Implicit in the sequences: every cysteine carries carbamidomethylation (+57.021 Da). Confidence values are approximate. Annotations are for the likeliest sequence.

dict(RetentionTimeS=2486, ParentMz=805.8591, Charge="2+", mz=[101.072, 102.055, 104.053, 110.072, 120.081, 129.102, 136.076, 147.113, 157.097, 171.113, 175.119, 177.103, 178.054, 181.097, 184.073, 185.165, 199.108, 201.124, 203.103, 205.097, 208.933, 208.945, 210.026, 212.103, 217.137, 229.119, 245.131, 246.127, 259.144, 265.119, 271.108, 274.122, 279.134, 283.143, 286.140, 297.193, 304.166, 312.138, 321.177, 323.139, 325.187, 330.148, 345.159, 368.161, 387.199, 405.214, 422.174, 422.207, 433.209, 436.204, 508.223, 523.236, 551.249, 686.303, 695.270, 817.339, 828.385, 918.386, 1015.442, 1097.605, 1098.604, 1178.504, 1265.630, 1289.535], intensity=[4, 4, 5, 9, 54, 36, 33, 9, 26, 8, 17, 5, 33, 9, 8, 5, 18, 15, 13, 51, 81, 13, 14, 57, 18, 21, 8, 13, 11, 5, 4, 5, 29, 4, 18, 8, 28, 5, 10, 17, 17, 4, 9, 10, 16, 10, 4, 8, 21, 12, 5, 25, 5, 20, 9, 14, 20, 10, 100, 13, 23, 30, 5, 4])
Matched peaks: 147.11 is y1 +K, 321.18 is y3 +SS, 436.20 is y4 +D, 523.24 is y5 +S, 686.30 is y6 +Y, 817.34 is y7 +M, 918.39 is y8 +T, 1015.44 is y9 +P, 508.22 is y9++, 1178.50 is y10 +Y, 205.10 is b2 +FG, 304.17 is b3 +V, 433.21 is b4 +E, 129.10 is y1-H2O, 1289.54 is y11-H2O, 177.10 is a2, 405.21 is a4, 286.14 is int(GVE), 312.14 is int(PTM-H2O), 330.15 is int(PTM), 695.27 is int(PTMYSD), 102.06 is immonium E, 104.05 is immonium M, 120.08 is immonium F, 136.08 is immonium Y
Best match: FGVEYPTMYSDSSK 99%
Modified residues: none | Calculated mass: 1609.6970 Da | Share of listed intensity explained: 46% | Cleavages seen: 11 of 13 | Measured neutral mass: 1609.704 Da

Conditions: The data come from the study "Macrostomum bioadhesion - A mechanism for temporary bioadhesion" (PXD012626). In terms of species, the sample is from Macrostomum lignano. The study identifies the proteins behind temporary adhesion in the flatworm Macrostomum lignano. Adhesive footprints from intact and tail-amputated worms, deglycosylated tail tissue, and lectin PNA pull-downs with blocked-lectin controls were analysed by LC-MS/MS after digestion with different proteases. Experimental condition: strain: DV1; material: tail tissue; extract: deglycosylated. Proteins were proteolysed with trypsin. The mass spectrometer used was Q Exactive, with HCD as the fragmentation method.